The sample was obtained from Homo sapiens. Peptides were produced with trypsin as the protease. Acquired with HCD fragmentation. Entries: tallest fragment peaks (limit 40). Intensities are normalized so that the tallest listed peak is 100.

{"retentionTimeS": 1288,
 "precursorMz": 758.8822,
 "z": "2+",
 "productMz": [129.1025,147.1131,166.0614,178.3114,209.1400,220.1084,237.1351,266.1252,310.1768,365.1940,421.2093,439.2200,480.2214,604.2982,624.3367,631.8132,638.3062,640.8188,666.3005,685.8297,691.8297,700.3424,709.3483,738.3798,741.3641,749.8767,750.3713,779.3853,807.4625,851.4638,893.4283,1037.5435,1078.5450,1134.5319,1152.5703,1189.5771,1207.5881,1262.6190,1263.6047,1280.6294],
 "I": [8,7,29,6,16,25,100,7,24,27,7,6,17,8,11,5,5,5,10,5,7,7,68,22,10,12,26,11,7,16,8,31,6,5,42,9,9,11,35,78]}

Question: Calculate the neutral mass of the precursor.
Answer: Subtract 1.00728 from the m/z and multiply the result by 2: 1515.750 Da.

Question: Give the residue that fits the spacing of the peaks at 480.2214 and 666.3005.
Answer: The residue mass of tryptophan (W) is 186.0793, which matches the gap of 186.0791.

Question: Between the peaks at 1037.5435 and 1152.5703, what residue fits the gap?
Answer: The match is aspartate (D): gap 115.0268, residue mass 115.0269.

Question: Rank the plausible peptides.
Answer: VHQDWLNGKEYK (very strong)

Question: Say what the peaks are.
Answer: 147.1131 y1, 310.1768 y2, 439.2200 y3, 624.3367 y5, 738.3798 y6, 851.4638 y7, 1037.5435 y8, 1152.5703 y9, 1280.6294 y10, 640.8188 y10^2+, 709.3483 y11^2+, 237.1351 b2, 365.1940 b3, 480.2214 b4, 666.3005 b5, 779.3853 b6, 893.4283 b7, 1078.5450 b9, 1207.5881 b10, 604.2982 b10^2+, 685.8297 b11^2+, 129.1025 y1-H2O, 421.2093 y3-H2O, 1262.6190 y10-H2O, 1263.6047 y10-NH3, 631.8132 y10-H2O^2+, 700.3424 y11-H2O^2+, 1189.5771 b10-H2O, 209.1400 a2, 638.3062 a5, 749.8767 precursor-H2O^2+, 750.3713 precursor-NH3^2+, 266.1252 HQ internal